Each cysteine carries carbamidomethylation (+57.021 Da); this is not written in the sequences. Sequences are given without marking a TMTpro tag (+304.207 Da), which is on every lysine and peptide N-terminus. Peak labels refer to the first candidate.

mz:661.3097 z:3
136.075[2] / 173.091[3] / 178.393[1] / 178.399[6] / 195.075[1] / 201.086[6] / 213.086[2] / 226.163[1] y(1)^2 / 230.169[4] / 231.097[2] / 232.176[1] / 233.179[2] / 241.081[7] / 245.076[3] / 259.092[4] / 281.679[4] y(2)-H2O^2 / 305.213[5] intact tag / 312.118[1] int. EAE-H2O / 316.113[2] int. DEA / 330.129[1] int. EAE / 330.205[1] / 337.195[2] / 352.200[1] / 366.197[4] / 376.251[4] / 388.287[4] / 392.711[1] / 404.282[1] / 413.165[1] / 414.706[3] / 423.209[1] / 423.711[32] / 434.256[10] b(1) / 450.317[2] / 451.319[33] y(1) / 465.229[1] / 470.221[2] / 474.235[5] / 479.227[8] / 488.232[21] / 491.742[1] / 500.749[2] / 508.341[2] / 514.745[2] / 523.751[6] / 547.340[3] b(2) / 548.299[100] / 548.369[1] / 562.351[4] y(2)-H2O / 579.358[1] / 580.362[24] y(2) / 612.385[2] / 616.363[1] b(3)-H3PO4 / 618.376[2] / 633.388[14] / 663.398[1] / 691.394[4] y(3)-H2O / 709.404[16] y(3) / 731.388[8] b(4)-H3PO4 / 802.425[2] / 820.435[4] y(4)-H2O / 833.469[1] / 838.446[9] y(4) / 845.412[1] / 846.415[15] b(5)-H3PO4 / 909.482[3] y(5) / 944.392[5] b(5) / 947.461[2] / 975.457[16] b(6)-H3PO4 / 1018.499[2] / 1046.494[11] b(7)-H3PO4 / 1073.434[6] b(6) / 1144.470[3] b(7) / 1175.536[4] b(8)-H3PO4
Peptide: EIS[Phospho]DDEAEEEK
How sure: 99%
Mods: phosphorylation on S3; Error: +0.5 ppm; Matched intensity: 41%; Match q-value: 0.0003

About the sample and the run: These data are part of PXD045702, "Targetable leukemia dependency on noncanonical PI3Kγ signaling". Species sampled: Homo sapiens. The sample: extract: phosphopeptide enrichment (Fe-NTA). The protein sample was treated with trypsin for digestion. Tandem mass spectra were obtained on Orbitrap Fusion Lumos by means of HCD fragmentation.